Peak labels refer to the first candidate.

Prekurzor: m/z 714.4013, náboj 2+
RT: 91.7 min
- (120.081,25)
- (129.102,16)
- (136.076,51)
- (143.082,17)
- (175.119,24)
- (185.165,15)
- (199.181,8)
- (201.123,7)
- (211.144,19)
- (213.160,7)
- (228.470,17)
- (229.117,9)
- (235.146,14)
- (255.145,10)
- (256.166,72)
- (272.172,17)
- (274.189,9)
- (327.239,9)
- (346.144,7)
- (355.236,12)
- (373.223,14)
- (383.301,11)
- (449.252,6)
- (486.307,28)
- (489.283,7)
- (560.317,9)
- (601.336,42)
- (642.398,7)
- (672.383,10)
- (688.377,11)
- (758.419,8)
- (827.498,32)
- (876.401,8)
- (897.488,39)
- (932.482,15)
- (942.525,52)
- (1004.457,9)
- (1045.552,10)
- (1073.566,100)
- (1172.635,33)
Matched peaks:
175.119 → y1 +R
272.172 → y2 +P
373.223 → y3 +T
486.307 → y4 +L
601.336 → y5 +D
827.498 → y7 +LI
942.525 → y8 +D
1073.566 → y9 +M
1172.635 → y10 +V
143.082 → b2 +AA
256.166 → b3 +L
355.236 → b4 +V
255.145 → y2-17
327.239 → a4
185.165 → int LV-28
201.123 → int DL-28
213.160 → int LV
229.117 → int DL
346.144 → int VMD
Rank 1: AALVMDLIDLTPR
Estimated probability: 99%
PTMs: none | Formula: C63H110N16O19S | Explained intensity: 62% | Backbone bonds with an ion: 10 of 12 | Source protein: Histone-lysine N-methyltransferase, H3 lysine-36 specific (NSD1, Q96L73) | Organism: Homo sapiens | Precursor neutral mass: 1426.788 Da | Residues whose order the peaks leave open: none

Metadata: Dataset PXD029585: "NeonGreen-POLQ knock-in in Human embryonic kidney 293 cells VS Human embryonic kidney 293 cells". The specimen is from Homo sapiens. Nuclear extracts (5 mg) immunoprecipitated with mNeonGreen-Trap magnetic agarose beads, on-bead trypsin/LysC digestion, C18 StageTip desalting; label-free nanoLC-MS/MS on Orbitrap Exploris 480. The proteins had been digested by trypsin. Fragmentation was carried out by HCD, with Orbitrap Exploris 480 as the instrument.